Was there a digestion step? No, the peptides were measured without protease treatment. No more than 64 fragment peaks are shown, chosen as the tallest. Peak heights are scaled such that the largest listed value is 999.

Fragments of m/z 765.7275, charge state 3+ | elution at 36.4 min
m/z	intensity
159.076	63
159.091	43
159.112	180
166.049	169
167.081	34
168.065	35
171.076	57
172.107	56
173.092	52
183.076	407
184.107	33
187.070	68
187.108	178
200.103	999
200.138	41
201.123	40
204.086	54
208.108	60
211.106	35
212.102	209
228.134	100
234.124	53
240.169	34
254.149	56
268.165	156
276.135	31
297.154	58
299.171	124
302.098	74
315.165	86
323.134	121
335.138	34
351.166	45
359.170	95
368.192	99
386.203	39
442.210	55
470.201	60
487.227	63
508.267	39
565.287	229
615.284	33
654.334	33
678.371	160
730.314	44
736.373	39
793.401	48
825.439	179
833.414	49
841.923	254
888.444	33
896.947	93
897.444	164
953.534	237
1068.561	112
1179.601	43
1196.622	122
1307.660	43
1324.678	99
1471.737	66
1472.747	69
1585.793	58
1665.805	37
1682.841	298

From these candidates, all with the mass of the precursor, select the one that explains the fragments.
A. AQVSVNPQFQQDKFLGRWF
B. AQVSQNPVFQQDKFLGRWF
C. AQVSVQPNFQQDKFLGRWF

C, sequence AQVSVQPNFQQDKFLGRWF.

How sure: 0.99
Identified fragments:
| m/z | ion |
|---|---|
| 200.103 | b2 |
| 183.076 | b2-17 |
| 1682.841 | y13 |
| 841.923 | y13^2 |
| 953.534 | y7 |
| 565.287 | y4 |
| 212.102 | int. PN |
| 159.112 | int. VS-28 |
| 825.439 | y6 |
| 187.108 | int. VS |
| 897.444 | y14-17^2 |
| 678.371 | y5 |
| 299.171 | b3 |
| 1196.622 | y9 |
| 1068.561 | y8 |
| 228.134 | int. QV |
| 1324.678 | y10 |
| 368.192 | b4-18 |
| 359.170 | int. PNF |
| 896.947 | y14-18^2 |
| 315.165 | int. QVS |
| 1472.747 | y11 isotope |
| 1471.737 | y11 |
| 487.227 | int. QPNF |
| 297.154 | int. QVS-18 |
| 1585.793 | y12 |
| 172.107 | a2 |
| 833.414 | y13-17^2 |
| 793.401 | y12^2 |
| 730.314 | int. PNFQQD |
| 1179.601 | y9-17 |
| 1307.660 | y10-17 |
| 159.091 | imm W |
| 200.138 | int. QV-28 |
| 386.203 | b4 |
| 508.267 | y3 |
| 736.373 | y11^2 |
| 1665.805 | y13-17 |
| 654.334 | y10-17^2 |
| 184.107 | int. PN-28 |
| 615.284 | int. PNFQQ |
| 276.135 | int. FQ |